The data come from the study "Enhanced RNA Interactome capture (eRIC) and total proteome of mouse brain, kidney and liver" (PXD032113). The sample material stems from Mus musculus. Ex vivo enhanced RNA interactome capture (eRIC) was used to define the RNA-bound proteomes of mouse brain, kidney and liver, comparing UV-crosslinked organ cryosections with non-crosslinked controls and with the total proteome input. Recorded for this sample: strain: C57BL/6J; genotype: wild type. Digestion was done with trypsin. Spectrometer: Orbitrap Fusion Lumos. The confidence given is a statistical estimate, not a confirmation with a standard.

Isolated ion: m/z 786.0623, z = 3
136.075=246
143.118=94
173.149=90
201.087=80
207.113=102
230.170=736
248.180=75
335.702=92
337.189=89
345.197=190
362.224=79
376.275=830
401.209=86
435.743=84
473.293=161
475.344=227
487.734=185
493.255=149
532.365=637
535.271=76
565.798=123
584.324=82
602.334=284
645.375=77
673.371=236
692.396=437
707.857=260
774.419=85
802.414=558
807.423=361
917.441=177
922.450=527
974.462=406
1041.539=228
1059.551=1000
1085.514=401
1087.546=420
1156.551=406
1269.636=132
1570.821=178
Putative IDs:
1. DK[TMT6plex]EAEDGIIAYDDC[Carbamidomethyl]GVK[TMT6plex]: good
Modifications: a TMT 6/10/11-plex tag on K2, carbamidomethylation on C14 and a TMT 6/10/11-plex tag on K17; Formula: C95[13C]8H164N22[15N]2O36S; Theoretical neutral mass: 2355.1670 Da; Precursor error: -0.8 ppm; Share of listed intensity explained: 83%; Bond coverage: 15 of 16; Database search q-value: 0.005; Protein's organism: Mus musculus
Identified fragments:
136.075,Y immonium
201.087,internal EA
230.170,cleaved tag
337.189,b4++
376.275,y1
473.293,b2
475.344,y2
487.734,b7++
532.365,y3
535.271,b8-H2O++
584.324,b3-H2O
602.334,b3
645.375,a4
673.371,b4
692.396,y4
774.419,a5
802.414,b5
807.423,y5
917.441,b6
922.450,y6
974.462,b7
1059.551,a8
1085.514,y7
1087.546,b8
1156.551,y8
1269.636,y9